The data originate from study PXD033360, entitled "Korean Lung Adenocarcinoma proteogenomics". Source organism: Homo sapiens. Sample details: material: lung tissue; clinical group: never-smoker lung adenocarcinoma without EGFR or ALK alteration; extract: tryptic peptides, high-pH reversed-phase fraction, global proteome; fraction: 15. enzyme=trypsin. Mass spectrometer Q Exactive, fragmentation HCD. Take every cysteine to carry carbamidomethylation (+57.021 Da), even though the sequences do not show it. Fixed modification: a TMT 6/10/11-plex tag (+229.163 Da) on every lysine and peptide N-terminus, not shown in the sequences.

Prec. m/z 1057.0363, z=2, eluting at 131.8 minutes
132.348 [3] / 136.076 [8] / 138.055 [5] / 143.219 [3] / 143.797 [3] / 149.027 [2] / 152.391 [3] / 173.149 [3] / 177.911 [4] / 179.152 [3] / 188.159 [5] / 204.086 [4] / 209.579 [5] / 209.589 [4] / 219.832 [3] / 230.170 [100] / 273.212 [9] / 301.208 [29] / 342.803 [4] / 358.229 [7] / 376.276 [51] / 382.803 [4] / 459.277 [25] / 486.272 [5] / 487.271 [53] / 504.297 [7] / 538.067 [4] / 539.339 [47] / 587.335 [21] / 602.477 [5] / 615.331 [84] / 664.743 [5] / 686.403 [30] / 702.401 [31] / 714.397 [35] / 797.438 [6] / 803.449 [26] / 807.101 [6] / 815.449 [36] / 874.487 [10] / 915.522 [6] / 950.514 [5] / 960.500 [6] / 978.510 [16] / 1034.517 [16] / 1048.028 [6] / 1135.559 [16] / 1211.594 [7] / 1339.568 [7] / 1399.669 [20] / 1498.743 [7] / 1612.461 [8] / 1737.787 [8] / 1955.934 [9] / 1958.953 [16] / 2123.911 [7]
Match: AGEQVTYTCATYYK (99%)
PTMs: only the fixed ones | Chemical formula: C89[13C]8H147N19[15N]2O29S | Bond coverage: 13 of 13 | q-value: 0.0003 | Species: Homo sapiens | Order not shown by the fragments: none
Annotation:
230.170 intact tag
615.331 b4
487.271 b3
376.276 y1
539.339 y2
815.449 b6
714.397 b5
702.401 y3
686.403 a5
301.208 b1
803.449 y4
459.277 a3
587.335 a4
1399.669 y9
1034.517 y6
978.510 b7
1135.559 y7
874.487 y5
273.212 a1
136.076 imm(Y)
1737.787 b13
1498.743 y10
358.229 b2
960.500 b7-H2O
797.438 b6-H2O
1048.028 precursor-H2O 2+
950.514 a7